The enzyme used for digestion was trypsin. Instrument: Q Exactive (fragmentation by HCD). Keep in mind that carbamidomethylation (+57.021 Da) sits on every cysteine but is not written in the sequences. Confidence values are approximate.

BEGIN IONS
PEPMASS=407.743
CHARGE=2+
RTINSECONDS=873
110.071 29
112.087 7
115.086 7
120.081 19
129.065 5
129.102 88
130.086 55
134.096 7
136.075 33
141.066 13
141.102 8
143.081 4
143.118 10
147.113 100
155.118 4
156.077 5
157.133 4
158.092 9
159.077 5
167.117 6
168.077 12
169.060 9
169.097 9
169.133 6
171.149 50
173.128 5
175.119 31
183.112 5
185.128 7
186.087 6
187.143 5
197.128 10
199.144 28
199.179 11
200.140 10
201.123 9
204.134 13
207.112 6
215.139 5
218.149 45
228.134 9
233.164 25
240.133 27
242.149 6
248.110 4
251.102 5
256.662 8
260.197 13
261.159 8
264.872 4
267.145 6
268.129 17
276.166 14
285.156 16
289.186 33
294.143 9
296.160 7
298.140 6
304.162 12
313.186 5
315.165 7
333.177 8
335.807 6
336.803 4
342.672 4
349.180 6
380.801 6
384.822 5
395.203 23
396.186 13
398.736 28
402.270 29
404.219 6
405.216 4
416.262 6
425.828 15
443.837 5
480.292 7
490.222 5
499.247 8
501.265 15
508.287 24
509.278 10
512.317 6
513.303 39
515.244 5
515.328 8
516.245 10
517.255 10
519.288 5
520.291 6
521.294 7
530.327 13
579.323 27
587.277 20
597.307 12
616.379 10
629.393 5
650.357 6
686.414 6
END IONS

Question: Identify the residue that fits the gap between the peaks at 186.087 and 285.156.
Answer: Difference 99.069, in line with valine (V) (residue mass 99.068).

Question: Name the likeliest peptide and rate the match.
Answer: QGVQLAAK
Match confidence: 99%

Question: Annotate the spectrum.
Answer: y_1 147.113 | y_2 218.149 | y_3 289.186 | y_4 402.270 | y_5 530.327 | y_6 629.393 | y_7 686.414 | b_2 186.087 | b_3 285.156 | y_1-H2O 129.102 | y_1-NH3 130.086 | y_2-H2O 200.140 | y_2-NH3 201.123 | y_5-NH3 513.303 | b_2-H2O 168.077 | b_2-NH3 169.060 | b_3-H2O 267.145 | b_3-NH3 268.129 | b_4-H2O 395.203 | b_4-NH3 396.186 | b_5-H2O 508.287 | b_5-NH3 509.278 | b_6-H2O 579.323 | b_7-H2O 650.357 | a_2 158.092 | precursor-H2O(2+) 398.736 | internal QLA 313.186